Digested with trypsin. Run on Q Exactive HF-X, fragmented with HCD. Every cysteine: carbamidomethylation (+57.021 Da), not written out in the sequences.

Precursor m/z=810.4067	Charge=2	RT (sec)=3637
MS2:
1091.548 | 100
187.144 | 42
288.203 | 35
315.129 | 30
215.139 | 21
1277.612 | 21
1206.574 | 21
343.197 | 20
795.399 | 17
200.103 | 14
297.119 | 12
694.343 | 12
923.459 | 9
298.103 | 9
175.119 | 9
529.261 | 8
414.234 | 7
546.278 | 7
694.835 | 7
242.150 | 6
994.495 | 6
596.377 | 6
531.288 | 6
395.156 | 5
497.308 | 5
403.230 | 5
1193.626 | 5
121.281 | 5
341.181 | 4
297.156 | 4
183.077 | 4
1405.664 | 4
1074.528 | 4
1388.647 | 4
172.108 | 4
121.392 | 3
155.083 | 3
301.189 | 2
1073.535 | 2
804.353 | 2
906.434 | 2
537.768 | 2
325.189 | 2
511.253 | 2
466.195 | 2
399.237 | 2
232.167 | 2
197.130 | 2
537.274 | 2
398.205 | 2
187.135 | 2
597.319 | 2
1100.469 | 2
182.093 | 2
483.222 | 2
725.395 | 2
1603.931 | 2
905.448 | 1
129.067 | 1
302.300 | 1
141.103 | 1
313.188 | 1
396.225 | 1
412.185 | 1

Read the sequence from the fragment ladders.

With a charge of 2+, the precursor at m/z 810.4067 amounts to 1618.799 Da as a neutral molecule.

The y ions, taken from the C-terminus, build up from water plus a proton (19.018):
y1 175.119: +156.101 = R
y2 288.203: +113.084 = L/I
y3 403.230: +115.027 = D
y4 531.288: +128.058 = Q
y6 795.399: +264.111 = a gap consistent with T + Y
y7 923.459: +128.060 = Q
y8 994.495: +71.036 = A
y9 1091.548: +97.053 = P
y10 1206.574: +115.026 = D
y11 1277.612: +71.038 = A
y12 1405.664: +128.052 = Q
What remains between the final y ion and the whole peptide (MH+)? 214.14 = a gap consistent with L/I + T

b series, N-terminal end first, starting from the mass of a proton (1.007):
b2 215.139: +214.132 = a gap consistent with L/I + T
b3 343.197: +128.058 = Q
b4 414.234: +71.037 = A
b5 529.261: +115.027 = D

Putting the steps together: [214.132]QADPAQ[264.111]QDLR. This is not a full sequence. Each L may be isoleucine.

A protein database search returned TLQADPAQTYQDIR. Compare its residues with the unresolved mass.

Gap 214.132 -> TL (214.132)
Gap 264.111 -> TY (264.111)
Peptide mass: 1618.795 Da (calculated).

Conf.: firm
Ions assigned: 172.108 [internal-QA-28], 175.119 [y1], 187.144 [a2], 197.130 [b2-18], 200.103 [internal-QA], 215.139 [b2], 242.150 [internal-LQ], 288.203 [y2], 297.156 [internal-PAQ], 313.188 [internal-LQA], 315.129 [internal-QAD], 325.189 [b3-18], 343.197 [b3], 396.225 [b4-18], 398.205 [internal-PAQT], 403.230 [y3], 412.185 [internal-QADP], 414.234 [b4], 511.253 [b5-18], 529.261 [b5], 531.288 [y4], 537.274 [y9-18(2+)], 537.768 [y9-17(2+)], 546.278 [y9(2+)], 795.399 [y6], 905.448 [y7-18], 906.434 [y7-17], 923.459 [y7], 994.495 [y8], 1073.535 [y9-18], 1074.528 [y9-17], 1091.548 [y9], 1206.574 [y10], 1277.612 [y11], 1388.647 [y12-17], 1405.664 [y12]